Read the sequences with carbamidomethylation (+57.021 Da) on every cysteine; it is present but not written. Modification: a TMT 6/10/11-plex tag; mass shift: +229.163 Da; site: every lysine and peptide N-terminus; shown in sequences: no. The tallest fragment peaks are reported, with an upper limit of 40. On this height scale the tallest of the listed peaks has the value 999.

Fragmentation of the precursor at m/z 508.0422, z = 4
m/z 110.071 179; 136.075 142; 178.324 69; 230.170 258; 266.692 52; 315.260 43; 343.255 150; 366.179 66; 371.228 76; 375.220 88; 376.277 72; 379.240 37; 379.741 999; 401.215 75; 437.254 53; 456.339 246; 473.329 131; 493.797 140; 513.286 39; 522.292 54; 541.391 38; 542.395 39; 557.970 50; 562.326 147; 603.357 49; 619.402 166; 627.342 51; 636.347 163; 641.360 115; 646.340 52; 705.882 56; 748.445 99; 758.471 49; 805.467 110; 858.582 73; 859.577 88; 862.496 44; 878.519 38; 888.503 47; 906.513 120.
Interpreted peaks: 110.071 (H immonium); 136.075 (Y immonium); 230.170 (whole tag); 266.692 (y2++); 315.260 (a1); 343.255 (b1); 366.179 (HLD internal); 371.228 (y4-NH3++); 375.220 (y7+++); 376.277 (y1); 379.741 (y4++); 437.254 (y5++); 456.339 (b2); 493.797 (y6++); 513.286 (b7-H2O++); 522.292 (b7++); 562.326 (y7++); 619.402 (b3); 627.342 (b9-H2O++); 636.347 (b9++); 641.360 (y9++); 705.882 (y10++); 748.445 (b4); 758.471 (y4); 805.467 (b5); 878.519 (a6); 888.503 (b6-H2O); 906.513 (b6)
Proposed sequence: ILYEGTHLDPERK
Estimated confidence: almost certain
Formula: C86[13C]8H151N21[15N]2O26; Calculated monoisotopic mass: 2028.1410 Da; Mass error: -0.6 ppm; Protein's organism: Homo sapiens; Precursor neutral mass: 2028.140 Da

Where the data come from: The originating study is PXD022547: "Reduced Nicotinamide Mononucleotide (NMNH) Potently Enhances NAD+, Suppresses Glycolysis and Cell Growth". Biological source: Homo sapiens. Experimental condition: material: cultured cells. Digestion was done with trypsin. MS/MS on Orbitrap Fusion Lumos, fragmentation by HCD.